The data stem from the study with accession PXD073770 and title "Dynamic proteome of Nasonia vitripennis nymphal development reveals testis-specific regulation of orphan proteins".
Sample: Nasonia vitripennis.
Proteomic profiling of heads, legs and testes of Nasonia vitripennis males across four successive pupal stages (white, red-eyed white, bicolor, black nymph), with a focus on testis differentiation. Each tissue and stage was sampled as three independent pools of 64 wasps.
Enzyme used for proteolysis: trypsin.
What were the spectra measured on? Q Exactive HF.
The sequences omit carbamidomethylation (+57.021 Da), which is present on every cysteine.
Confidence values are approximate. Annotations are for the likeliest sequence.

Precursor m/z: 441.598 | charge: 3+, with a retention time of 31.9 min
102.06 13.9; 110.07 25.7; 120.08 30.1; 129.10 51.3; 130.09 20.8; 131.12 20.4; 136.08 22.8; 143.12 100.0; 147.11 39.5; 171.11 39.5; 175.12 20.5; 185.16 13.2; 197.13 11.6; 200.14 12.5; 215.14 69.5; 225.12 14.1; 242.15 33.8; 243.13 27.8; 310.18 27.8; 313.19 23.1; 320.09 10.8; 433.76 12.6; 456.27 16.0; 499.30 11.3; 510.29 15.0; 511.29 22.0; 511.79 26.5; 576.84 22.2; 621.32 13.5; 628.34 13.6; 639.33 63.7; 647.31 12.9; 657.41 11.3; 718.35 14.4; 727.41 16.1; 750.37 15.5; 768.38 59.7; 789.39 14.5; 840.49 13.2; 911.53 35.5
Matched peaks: 147.11 (y1) | 499.30 (y4) | 628.34 (y5) | 727.41 (y6) | 840.49 (y7) | 911.53 (y8) | 456.27 (y8++) | 576.84 (y10++) | 171.11 (b2) | 129.10 (y1-H2O) | 130.09 (y1-NH3) | 511.29 (y9-H2O++) | 511.79 (y9-NH3++) | 143.12 (a2) | 313.19 (int LQA) | 102.06 (immonium E) | 110.07 (immonium H)
Potential peptides:
#1 AVLQALVEHSKK, 0.99
Theoretical neutral mass: 1321.7718 Da
Intensity explained: 47%
Source protein: long-chain-fatty-acid--CoA ligase (100117877, A0A7M7H4A5)
Position in protein: 653-664